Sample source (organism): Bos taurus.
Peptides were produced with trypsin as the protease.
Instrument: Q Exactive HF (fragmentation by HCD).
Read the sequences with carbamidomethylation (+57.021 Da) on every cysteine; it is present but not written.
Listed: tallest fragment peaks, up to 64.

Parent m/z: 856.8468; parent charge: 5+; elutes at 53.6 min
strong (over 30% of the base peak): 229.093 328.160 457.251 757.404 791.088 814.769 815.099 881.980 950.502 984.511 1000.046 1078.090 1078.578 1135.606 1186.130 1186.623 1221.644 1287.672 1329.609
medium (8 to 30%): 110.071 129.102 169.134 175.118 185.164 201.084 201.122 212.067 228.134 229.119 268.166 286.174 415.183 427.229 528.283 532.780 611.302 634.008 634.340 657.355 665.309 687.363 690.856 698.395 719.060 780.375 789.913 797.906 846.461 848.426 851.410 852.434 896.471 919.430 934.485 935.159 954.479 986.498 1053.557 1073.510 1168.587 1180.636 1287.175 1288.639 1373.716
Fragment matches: 110.071 = H immonium, 175.118 = y1, 201.122 = int(IS), 212.067 = b2-NH3, 229.093 = b2, 229.119 = int(EV), 268.166 = int(PVA), 286.174 = int(VVS), 328.160 = b3, 415.183 = int(AEVD), 427.229 = b4, 532.780 = y9^2+, 611.302 = int(PVAEVD), 634.008 = y17^3+, 634.340 = y17^3+ 13C, 690.856 = b13^2+, 719.060 = y20^3+, 757.404 = y21^3+, 789.913 = y14^2+, 791.088 = y22^3+, 797.906 = b15^2+, 814.769 = y23^3+, 815.099 = y23^3+ 13C, 846.461 = y15^2+, 852.434 = y7-H2O, 881.980 = y16^2+, 934.485 = y26^3+, 950.502 = y17^2+, 984.511 = b9, 1000.046 = y18^2+, 1078.090 = y20^2+, 1135.606 = y21^2+, 1180.636 = b11, 1186.130 = y22^2+, 1186.623 = y22^2+ 13C, 1221.644 = y23^2+, 1287.175 = y24^2+, 1287.672 = y11-H2O
Peptide call: NNVVSVNKEPVAEVDIMATN[+0.9840]GVVHAISSVLQPPANRPQER, 0.95
Formula: C183H303N55O61S; Calculated monoisotopic mass: 4279.2019 Da; Error: -1.0 ppm; Bond coverage: 20 of 39; Order taken from the database: S5-E9, P10-V11, A12-E13, G21-V22, S27-Q31, P32-E39